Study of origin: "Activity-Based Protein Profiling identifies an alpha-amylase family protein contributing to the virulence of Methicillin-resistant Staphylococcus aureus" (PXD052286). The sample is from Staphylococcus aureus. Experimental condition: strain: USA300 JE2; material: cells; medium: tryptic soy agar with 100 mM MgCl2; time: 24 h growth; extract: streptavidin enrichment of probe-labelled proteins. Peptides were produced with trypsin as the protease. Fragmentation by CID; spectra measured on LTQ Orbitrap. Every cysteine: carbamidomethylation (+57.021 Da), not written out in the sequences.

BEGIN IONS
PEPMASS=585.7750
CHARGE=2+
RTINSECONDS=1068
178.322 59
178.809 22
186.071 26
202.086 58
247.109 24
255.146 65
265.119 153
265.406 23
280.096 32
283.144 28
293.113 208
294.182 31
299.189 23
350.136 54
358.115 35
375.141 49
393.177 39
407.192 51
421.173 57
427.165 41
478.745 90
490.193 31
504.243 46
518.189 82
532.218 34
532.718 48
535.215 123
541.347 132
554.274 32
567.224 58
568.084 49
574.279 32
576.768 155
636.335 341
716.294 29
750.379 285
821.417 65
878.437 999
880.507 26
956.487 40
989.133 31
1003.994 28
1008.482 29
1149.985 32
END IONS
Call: YEGANPTGSFK
Chance of being right: 0.99
Modifications: none; Formula: C52H75N13O18; Theoretical neutral mass: 1169.5353 Da; Explained intensity: 69%; Backbone bonds with an ion: 6 of 10; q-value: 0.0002; Stretches of unproven order: P6-S9, F10-K11
Peak assignments: y9 (878.44); y6 (636.34); y7 (750.38); b2 (293.11); p-H2O++ (576.77); a2 (265.12); b5 (535.22); b5-NH3 (518.19); y8 (821.42); b4 (421.17); b3 (350.14); y10++ (504.24); a4 (393.18); y2 (294.18); b7-NH3 (716.29)